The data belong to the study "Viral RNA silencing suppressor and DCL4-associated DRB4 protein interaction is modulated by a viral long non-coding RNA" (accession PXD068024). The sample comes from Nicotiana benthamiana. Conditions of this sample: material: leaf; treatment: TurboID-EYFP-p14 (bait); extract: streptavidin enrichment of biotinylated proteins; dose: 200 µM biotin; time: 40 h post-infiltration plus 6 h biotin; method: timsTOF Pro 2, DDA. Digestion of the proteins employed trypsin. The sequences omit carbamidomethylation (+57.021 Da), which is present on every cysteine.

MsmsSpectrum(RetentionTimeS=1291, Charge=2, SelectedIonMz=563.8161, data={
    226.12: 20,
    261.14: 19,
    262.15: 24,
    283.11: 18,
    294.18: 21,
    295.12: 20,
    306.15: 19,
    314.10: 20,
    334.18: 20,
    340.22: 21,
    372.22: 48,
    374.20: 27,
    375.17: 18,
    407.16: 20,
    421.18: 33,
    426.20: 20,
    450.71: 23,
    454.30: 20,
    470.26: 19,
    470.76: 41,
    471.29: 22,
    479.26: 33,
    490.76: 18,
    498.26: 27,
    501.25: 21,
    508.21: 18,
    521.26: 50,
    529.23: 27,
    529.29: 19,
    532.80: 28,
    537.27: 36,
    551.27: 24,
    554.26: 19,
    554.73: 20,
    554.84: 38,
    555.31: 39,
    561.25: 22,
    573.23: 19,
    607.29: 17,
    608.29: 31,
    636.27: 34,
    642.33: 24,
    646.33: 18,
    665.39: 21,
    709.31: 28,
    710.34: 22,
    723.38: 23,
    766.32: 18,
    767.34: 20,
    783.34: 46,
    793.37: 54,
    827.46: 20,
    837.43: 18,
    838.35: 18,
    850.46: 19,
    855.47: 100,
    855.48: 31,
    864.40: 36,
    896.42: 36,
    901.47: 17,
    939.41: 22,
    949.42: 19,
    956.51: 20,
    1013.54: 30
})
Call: IGTPICIPQK, fairly confident
Mods: only the fixed ones; Monoisotopic mass: 1125.6216 Da; Bond coverage: 5 of 9; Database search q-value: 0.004
Explained peaks:
ion	m/z
y3	372.22
y8-NH3++	470.26
precursor-NH3++	555.31
b6	642.33
y7	855.48
y8	956.51
y9	1013.54